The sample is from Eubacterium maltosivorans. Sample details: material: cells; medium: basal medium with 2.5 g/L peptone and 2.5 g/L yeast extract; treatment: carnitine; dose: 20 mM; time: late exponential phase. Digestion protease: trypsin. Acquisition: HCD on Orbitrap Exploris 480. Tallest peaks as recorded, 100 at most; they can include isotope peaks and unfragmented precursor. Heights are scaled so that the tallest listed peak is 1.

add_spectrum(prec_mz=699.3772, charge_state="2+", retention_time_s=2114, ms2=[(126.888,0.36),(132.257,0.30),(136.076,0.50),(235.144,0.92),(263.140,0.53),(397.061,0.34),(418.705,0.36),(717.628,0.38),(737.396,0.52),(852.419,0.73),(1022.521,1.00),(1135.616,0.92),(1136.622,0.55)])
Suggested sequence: YVIGIDFGTLSGR
Assignment confidence: probable, 90%
PTMs: none | Theoretical neutral mass: 1396.7351 Da | Precursor mass error: +3.4 ppm | Intensity explained: 76% | Bonds covered: 4 of 12 | From protein: Ribulokinase (araB, A0A4P9C5G8) | Location: 4-16 | Taxon: Eubacterium maltosivorans | Measured neutral mass: 1396.740 Da | Stretches of unproven order: Y1-V2, G4-I5, F7-R13
Annotated peaks: 136.076 Y immonium | 235.144 a2 | 263.140 b2 | 737.396 y7 | 852.419 y8 | 1022.521 y10 | 1135.616 y11 | 1136.622 y11 M+1